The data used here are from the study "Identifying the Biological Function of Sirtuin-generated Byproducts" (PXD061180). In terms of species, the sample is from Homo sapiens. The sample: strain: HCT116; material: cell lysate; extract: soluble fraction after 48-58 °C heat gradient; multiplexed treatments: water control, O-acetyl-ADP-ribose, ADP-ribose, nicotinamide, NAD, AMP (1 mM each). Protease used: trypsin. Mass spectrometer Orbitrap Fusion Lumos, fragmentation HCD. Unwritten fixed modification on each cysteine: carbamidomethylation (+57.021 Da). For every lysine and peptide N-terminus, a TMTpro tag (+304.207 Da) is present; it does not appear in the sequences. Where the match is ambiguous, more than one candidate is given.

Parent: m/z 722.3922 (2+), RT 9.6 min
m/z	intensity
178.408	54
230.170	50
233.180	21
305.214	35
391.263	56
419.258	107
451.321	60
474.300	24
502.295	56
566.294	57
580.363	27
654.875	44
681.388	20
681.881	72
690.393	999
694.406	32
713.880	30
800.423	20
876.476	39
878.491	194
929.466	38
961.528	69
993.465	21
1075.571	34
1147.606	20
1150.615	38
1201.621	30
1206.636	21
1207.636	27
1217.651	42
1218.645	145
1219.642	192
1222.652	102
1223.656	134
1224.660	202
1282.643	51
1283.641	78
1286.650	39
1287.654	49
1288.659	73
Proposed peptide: NM[Oxidation]PSNEK [0.99]
Mods: oxidation on M2
Calculated monoisotopic mass: 1442.7685 Da
Error: +1.0 ppm
Backbone bonds with an ion: 5 of 6
Species: Homo sapiens
Precursor neutral mass: 1442.770 Da
Annotated peaks:
- 305.214: cleaved tag
- 391.263: a1
- 419.258: b1
- 451.321: y1
- 502.295: b2-CH4SO
- 566.294: b2
- 580.363: y2
- 690.393: prec-CH4SO(2+)
- 694.406: y3
- 713.880: prec-NH3(2+)
- 800.423: b5-CH4SO
- 878.491: y5
- 929.466: b6-CH4SO
- 961.528: y6-CH4SO
- 993.465: b6